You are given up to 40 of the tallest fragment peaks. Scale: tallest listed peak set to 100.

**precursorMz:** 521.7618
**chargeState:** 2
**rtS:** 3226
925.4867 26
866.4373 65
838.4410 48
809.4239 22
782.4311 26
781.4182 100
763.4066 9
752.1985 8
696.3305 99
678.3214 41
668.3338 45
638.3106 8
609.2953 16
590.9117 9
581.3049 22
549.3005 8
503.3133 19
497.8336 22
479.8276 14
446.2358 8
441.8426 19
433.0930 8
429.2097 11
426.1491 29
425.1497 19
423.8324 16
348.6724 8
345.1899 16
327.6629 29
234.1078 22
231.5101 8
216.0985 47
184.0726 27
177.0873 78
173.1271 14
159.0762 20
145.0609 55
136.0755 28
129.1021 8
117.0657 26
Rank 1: STRTYSLGSA (99%)
Calculated mass: 1041.5091 Da
Mass error: -0.0 ppm
Matched intensity: 70%
Backbone bonds with an ion: 6 of 9
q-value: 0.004
Protein: Vimentin (VIM, P08670)
Species: Homo sapiens
Observed mass: 1041.509 Da
Matched peaks: int(GS-CO) 117.0657; imm Y 136.0755; int(GS) 145.0609; y2-H2O+ 159.0762; y2+ 177.0873; y3-H2O+ 216.0985; y3+ 234.1078; b3+ 345.1899; b6++ 348.6724; b4-NH3+ 429.2097; b4+ 446.2358; a5+ 581.3049; b5+ 609.2953; a6+ 668.3338; b6-H2O+ 678.3214; b6+ 696.3305; a7+ 781.4182; b7+ 809.4239; a8+ 838.4410; b8+ 866.4373

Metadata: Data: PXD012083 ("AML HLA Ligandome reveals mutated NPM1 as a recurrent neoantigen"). The sample originates from Homo sapiens. Sample conditions: material: peripheral blood mononuclear cells; clinical group: acute myeloid leukemia; extract: HLA-bound peptides (immunoprecipitation). Prep note: protease digestion skipped. Note that fragmentation was by HCD.